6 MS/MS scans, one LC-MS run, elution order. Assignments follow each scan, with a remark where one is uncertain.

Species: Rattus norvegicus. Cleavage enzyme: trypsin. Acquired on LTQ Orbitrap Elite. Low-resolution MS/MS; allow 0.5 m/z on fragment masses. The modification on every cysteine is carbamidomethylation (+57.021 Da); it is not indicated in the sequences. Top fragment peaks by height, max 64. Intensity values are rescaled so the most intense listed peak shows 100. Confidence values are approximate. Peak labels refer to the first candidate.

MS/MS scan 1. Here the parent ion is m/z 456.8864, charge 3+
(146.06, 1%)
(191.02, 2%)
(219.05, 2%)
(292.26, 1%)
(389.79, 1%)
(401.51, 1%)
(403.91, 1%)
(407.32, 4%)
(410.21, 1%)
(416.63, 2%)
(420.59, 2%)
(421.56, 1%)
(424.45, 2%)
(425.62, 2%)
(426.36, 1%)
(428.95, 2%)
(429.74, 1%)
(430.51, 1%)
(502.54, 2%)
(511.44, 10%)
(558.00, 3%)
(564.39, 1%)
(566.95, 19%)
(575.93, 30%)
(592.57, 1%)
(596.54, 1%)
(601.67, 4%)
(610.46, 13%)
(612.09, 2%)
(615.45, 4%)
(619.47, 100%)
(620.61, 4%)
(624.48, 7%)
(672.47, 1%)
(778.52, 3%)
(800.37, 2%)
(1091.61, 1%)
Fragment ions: 778.52: y6; 511.44: y8^2; 575.93: y9^2; 619.47: y10^2; 219.05: b2; 502.54: y8-H2O^2; 566.95: y9-H2O^2; 610.46: y10-H2O^2; 407.32: y10-H2O^3; 191.02: a2
Leading candidate: MSEDKPQDYKK
Confidence: probable, 85%
Mods: none
Monoisotopic mass: 1367.6391 Da
Precursor error: -1.3 ppm
Share of listed intensity explained: 78%
Cleavages seen: 4 of 10

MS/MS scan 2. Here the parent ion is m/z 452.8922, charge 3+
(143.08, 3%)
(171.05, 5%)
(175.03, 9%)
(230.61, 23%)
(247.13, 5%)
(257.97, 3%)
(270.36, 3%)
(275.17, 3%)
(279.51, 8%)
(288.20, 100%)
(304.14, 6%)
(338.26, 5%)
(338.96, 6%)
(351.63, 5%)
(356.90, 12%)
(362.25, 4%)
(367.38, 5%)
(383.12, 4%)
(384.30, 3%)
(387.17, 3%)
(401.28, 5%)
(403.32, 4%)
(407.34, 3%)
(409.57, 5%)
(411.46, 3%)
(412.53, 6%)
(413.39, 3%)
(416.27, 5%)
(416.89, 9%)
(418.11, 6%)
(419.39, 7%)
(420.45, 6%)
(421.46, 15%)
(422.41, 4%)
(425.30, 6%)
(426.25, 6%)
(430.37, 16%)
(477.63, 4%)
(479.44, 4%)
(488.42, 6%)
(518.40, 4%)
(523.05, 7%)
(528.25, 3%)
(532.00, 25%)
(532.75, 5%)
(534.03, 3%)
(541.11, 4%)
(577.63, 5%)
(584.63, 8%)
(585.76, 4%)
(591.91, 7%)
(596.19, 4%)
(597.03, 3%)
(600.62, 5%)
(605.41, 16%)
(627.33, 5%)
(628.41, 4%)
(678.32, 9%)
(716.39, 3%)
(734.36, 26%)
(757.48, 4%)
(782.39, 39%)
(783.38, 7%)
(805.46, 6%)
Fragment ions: -
Leading candidate: no peptide assigned

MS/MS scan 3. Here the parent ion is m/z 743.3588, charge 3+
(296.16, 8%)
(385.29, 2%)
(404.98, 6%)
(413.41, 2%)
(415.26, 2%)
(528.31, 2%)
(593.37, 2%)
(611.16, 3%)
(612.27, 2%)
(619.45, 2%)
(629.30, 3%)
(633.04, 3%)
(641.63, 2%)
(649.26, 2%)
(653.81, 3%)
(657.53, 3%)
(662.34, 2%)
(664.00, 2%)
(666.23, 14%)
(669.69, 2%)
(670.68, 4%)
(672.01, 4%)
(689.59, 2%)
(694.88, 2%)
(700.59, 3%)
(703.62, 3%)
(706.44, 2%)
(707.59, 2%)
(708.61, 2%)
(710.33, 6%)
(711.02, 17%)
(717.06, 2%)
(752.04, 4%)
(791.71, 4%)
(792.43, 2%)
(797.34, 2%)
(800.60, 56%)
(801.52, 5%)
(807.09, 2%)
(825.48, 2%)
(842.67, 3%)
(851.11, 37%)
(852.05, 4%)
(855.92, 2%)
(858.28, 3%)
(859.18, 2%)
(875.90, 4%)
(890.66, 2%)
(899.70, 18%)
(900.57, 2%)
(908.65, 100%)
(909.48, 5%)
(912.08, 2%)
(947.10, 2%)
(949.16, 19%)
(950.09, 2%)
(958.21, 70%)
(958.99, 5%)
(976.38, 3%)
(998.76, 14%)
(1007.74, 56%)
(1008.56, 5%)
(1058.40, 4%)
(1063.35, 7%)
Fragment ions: 800.60: y14^2; 851.11: y15^2; 908.65: y16^2; 958.21: y17^2; 1007.74: y18^2; 413.41: b4; 528.31: b5; 629.30: b6; 949.16: y17-H2O^2; 998.76: y18-H2O^2; 666.23: y18-H2O^3; 296.16: b3-H2O; 899.70: y16-H2O^2 or y16-NH3^2
Leading candidate: LTVVDTPGYGDAINSRDCFK
Confidence: probable, 90%
Mods: only the fixed ones
Monoisotopic mass: 2227.0579 Da
Precursor error: -1.5 ppm
Share of listed intensity explained: 70%
Cleavages seen: 5 of 19

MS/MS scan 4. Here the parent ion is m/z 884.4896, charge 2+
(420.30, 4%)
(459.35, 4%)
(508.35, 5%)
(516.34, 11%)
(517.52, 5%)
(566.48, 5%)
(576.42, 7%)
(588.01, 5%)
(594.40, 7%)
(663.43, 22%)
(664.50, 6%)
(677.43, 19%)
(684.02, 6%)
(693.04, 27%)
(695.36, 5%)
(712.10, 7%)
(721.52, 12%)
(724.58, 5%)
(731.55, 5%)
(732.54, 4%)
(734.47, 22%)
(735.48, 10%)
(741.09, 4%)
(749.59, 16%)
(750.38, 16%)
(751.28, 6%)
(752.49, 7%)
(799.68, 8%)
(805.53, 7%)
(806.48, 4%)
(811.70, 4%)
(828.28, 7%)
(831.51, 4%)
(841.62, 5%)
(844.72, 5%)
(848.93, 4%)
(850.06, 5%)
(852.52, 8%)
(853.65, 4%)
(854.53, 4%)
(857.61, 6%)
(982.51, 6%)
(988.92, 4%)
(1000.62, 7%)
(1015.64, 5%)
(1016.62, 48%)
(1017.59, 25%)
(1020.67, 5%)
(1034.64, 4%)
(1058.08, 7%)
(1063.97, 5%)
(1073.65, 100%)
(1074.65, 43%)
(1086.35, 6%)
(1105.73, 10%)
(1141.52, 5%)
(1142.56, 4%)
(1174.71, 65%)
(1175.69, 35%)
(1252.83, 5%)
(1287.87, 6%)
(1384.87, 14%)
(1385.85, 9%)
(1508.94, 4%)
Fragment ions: -
Leading candidate: no peptide assigned

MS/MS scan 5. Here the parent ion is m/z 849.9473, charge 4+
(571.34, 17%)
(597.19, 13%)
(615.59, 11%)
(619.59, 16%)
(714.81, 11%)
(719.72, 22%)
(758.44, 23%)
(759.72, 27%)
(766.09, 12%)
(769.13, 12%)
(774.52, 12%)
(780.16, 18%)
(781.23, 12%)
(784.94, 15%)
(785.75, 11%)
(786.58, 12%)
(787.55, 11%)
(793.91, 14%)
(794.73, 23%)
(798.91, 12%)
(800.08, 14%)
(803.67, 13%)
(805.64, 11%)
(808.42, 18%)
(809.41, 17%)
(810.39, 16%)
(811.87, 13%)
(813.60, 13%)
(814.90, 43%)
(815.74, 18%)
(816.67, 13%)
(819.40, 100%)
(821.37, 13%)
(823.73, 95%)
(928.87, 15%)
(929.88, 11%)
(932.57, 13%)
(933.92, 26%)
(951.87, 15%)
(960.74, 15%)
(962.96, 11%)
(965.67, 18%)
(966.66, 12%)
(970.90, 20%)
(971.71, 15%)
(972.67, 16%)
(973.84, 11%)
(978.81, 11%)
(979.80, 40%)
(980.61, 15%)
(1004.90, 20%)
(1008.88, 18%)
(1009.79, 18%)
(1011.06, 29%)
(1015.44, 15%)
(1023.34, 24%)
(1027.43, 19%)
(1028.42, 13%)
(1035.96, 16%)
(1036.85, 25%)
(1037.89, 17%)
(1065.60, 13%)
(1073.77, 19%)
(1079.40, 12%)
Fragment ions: -
Leading candidate: unknown

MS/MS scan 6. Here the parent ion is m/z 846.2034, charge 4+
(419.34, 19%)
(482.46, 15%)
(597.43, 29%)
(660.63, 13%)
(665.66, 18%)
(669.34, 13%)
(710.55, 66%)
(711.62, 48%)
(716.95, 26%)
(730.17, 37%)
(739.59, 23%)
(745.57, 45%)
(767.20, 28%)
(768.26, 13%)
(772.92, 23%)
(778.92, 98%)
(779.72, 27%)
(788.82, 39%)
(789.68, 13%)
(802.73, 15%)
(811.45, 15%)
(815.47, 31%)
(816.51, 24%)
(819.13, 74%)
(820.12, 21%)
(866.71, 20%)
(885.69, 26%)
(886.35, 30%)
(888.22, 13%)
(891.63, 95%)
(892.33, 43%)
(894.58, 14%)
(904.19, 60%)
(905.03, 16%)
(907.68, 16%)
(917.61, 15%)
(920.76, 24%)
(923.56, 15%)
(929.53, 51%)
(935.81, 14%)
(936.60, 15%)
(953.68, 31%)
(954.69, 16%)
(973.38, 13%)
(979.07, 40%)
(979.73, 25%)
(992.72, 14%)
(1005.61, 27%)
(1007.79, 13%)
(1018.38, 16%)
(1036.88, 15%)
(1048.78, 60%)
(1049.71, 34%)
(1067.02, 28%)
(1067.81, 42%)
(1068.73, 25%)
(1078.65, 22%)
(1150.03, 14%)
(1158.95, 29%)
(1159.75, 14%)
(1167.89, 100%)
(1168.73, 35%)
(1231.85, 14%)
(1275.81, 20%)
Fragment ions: 419.34: y3; 669.34: y5; 660.63: y11^2; 716.95: y12^2; 745.57: y13^2; 819.13: y14^2; 904.19: y16^2; 953.68: y17^2; 1018.38: y18^2; 1167.89: y21^2; 778.92: y21^3; 1231.85: y22^2; 891.63: y24^3; 929.53: y25^3; 1005.61: y27^3; 482.46: b5; 597.43: b6; 710.55: b7; 920.76: b9; 1048.78: b10; 788.82: b15^2; 1049.71: b10 13C
Leading candidate: IAALLDLPIQPTTEVLGFGLCSTSSQHLPFR
Confidence: confident, 99%
Mods: only the fixed ones
Monoisotopic mass: 3380.7802 Da
Precursor error: +1.3 ppm
Share of listed intensity explained: 50%
Cleavages seen: 15 of 30